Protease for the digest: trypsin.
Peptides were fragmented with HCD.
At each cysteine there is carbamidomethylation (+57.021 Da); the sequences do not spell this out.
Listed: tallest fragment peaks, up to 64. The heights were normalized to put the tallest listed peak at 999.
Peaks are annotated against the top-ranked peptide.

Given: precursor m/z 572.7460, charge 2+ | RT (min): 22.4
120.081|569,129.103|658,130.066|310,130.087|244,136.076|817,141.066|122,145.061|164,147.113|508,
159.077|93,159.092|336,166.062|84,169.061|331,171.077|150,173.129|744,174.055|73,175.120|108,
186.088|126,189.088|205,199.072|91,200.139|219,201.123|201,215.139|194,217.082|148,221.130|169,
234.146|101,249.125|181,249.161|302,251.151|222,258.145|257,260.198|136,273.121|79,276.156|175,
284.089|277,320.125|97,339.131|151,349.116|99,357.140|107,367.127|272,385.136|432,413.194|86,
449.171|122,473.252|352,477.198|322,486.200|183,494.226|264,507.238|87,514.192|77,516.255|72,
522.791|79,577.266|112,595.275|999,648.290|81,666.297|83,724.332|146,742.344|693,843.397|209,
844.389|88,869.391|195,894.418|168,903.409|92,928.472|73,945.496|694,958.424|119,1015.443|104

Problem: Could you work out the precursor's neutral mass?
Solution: That works out to 1143.477 Da: (m/z − 1.00728) × 2.

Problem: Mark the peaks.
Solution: y1 (147.113); y2 (276.156); y3 (494.226); y4 (595.275); y5 (742.344); y6 (843.397); y7 (958.424); y8 (1015.443); y1-H2O (129.103); y1-NH3 (130.087); y2-H2O (258.145); y3-NH3 (477.198); y4-H2O (577.266); y5-H2O (724.332); y6-H2O(2+) (413.194); b2-H2O (169.061); b3-H2O (284.089); b4-H2O (385.136); a2 (159.077); internal-DT-CO (189.088); internal-DT-H2O (199.072); internal-DT (217.082); internal-TF-CO (221.130); internal-TF (249.125); internal-TW(+31.99) (320.125); internal-TW(+31.99)E (449.171); F immonium (120.081); W immonium (159.092)

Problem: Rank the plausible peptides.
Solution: EGDTFTW(+31.99)EK (confidence 90%)

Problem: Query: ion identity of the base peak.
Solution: The m/z 595.275 peak is y4, meaning the last 4 residues (TWEK), charge 1+.

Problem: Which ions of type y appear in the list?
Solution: y1, y2, y3, y4, y5, y6, y7 and y8.

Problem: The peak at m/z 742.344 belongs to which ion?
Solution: The identity of the m/z 742.344 peak is y5: the last 5 residues (FTWEK), charge 1+.